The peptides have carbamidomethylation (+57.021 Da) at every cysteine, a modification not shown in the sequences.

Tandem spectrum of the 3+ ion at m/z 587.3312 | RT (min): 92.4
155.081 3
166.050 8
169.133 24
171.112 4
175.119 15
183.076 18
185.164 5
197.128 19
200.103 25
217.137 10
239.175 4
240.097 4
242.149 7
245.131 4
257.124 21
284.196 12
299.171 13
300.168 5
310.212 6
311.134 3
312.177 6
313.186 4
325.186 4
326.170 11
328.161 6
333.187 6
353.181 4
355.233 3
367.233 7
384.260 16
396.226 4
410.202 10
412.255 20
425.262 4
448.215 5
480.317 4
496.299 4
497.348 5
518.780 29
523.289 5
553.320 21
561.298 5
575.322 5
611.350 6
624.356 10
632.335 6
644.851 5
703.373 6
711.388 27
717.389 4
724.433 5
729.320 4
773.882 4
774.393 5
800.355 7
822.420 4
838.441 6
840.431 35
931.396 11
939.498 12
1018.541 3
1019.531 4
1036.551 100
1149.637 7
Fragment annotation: y1 at 175.119, y2 at 312.177, y3 at 425.262, y4 at 496.299, y5 at 553.320, y6 at 624.356, y7 at 711.388, y8 at 840.431, y9 at 939.498, y10 at 1036.551, y10^2 at 518.780, y11 at 1149.637, y11^2 at 575.322, b2 at 200.103, b3 at 257.124, b4 at 328.161, b7 at 611.350, b8 at 724.433, y8-18 at 822.420, y10-18 at 1018.541, y10-17 at 1019.531, b2-17 at 183.076, b3-17 at 240.097, b4-17 at 311.134, a4 at 300.168, internal-PV-28 at 169.133, internal-LG at 171.112, internal-PV at 197.128, internal-GAL at 242.149, internal-LGL at 284.196, internal-GALG at 299.171, internal-IPV at 310.212, internal-AGAI at 313.186, internal-PVE at 326.170, internal-ALGL at 355.233
Best hit: AQGALGLIPVESAGAIHR [very strong]
Modified residues: none
Chemical formula: C77H130N24O23
Calculated mass: 1758.9741 Da
Order not shown by the fragments: A1-Q2, L5-L7
Probable co-eluting peptide: LVERPQDFAAALDSAR/3 at m/z 586.97, with y3 at 333.187, y4 at 448.215, y5 at 561.298, y6 at 632.335, y7 at 703.373, b7 at 838.441

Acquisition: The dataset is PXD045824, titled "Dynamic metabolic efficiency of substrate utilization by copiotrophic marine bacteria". The study's record names Alteromonas macleodii and Ruegeria pomeroyi DSS-3. The sample: strain: DSS-3; material: cells; medium: acetate. Peptides were produced with trypsin as the protease. These spectra were measured on Orbitrap Fusion.